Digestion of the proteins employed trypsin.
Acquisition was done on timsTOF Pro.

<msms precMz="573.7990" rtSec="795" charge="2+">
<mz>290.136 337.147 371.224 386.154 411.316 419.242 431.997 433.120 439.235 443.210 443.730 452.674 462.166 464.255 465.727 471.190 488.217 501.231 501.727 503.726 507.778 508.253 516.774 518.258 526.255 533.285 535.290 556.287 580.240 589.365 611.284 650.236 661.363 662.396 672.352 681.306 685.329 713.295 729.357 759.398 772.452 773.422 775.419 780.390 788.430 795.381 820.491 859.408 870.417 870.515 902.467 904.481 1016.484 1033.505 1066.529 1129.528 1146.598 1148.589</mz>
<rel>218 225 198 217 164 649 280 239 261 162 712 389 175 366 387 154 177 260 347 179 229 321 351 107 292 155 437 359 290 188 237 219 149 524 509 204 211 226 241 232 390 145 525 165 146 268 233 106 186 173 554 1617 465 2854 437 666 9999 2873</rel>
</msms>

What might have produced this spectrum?
IEENKNMIR
Match confidence: 99%

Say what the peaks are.
419.24: y3 | 443.73: y7-H2O++ | 501.23: int(EENK) | 508.25: y8-H2O++ | 533.29: y4 | 775.42: y6 | 859.41: b7 | 1016.48: y8-NH3 | 1033.51: y8

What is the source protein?
Outer membrane protein-like protein (Fjoh_3070, A5FFD1), residues 185 to 193.

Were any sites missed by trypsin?
1 missed, following K5.

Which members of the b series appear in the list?
b7.